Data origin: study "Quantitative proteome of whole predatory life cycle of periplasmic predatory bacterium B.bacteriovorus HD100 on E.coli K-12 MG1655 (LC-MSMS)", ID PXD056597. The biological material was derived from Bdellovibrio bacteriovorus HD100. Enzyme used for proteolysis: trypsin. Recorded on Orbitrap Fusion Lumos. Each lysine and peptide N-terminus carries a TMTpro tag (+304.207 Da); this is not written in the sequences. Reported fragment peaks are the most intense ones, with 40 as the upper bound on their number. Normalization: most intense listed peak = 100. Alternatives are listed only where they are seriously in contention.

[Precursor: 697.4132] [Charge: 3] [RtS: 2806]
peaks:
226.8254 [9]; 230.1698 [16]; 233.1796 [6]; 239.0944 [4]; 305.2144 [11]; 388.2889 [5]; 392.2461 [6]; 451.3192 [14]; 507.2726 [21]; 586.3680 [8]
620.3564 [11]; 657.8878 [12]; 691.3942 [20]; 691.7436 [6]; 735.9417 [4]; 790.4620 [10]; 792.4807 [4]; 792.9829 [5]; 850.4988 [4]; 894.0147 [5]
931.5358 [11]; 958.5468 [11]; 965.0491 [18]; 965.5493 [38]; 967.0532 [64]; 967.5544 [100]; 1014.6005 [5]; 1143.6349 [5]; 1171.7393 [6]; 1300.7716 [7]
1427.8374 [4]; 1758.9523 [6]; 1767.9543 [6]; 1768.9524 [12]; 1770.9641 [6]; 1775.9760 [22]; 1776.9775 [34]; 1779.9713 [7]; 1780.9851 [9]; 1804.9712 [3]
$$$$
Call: SDIAVESSNKK
Estimated confidence: 0.99
PTMs: only the fixed ones
Intensity explained: 23%
Bonds covered: 7 of 10
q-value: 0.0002
Measured neutral mass: 2089.218 Da
Order not shown by the fragments: S7-K10
Fragment matches: 507.2726 b2+ | 691.3942 b4+ | 451.3192 y1+ | 620.3564 b3+ | 305.2144 whole tag | 790.4620 b5+ | 586.3680 y5++ | 1300.7716 y6+ | 392.2461 b1+ | 691.7436 p-NH3+++ | 792.9829 y9++ isotope | 792.4807 y9++ | 735.9417 y8++